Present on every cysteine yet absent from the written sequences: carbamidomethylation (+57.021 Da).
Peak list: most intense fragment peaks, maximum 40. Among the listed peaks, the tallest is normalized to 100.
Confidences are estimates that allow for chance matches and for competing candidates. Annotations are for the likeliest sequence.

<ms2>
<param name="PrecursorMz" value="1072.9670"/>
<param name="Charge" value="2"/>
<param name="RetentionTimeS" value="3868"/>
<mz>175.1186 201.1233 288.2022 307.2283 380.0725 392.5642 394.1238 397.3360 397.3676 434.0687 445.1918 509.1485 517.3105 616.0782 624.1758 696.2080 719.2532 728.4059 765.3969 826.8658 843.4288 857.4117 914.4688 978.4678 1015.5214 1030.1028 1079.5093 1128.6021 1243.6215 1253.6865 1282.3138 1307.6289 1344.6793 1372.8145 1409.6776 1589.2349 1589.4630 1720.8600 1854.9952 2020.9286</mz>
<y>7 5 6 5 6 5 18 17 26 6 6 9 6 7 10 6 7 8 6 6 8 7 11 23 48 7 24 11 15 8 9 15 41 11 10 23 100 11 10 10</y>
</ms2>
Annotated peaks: y1 = 175.1186, y2 = 288.2022, y4 = 517.3105, y8 = 978.4678, y9 = 1079.5093, y11 = 1307.6289, b3 = 394.1238, b4 = 509.1485, b5 = 624.1758, y6-CH4SO = 728.4059, y7-CH4SO = 843.4288, y8-CH4SO = 914.4688, y9-CH4SO = 1015.5214, y10-CH4SO = 1128.6021, y11-CH4SO = 1243.6215, y12-CH4SO = 1344.6793, b6-H2O = 719.2532, internal DDLT = 445.1918
Assignment: DDYDDLTDLTADQM(+15.99)QTLR (99%)
Mods: oxidation on M14 | Molecular formula: C87H137N23O38S | Monoisotopic mass: 2143.9216 Da | Intensity explained: 48% | From protein: Putative membrane associated progesterone receptor (G4V9R2) | Residues: 124-141 | Precursor neutral mass: 2143.919 Da

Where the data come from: The analysed material came from Schistosoma mansoni. Recorded for this sample: material: esophageal fragment of adult worm; time: adult, 45 days after mouse infection. Peptides were produced with trypsin as the protease. The spectra were recorded on Q Exactive HF.